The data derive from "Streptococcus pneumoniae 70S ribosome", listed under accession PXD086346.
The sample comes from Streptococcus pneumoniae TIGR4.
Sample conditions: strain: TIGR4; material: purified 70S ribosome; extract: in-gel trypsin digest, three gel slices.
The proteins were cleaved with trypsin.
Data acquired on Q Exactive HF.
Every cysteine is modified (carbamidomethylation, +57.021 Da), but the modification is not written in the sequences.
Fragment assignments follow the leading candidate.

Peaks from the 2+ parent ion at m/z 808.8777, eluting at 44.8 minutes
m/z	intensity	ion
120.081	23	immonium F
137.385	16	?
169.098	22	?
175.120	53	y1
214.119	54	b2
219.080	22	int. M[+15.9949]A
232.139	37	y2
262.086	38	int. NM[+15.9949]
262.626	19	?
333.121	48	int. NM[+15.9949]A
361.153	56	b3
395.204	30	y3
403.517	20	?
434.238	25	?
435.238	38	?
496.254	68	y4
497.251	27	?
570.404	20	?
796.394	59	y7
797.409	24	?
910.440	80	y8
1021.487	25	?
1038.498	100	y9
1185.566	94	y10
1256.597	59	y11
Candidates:
1. VNM[+15.9949]AFQNSNVTYGR: 99%
PTMs: oxidation on M3 | Chemical formula: C68H105N21O23S | Calculated monoisotopic mass: 1615.7413 Da | Precursor error: -0.3 ppm | Intensity explained: 78% | From protein: P-type Ca(2+) transporter (SP_1551, A0A0H2UQU8)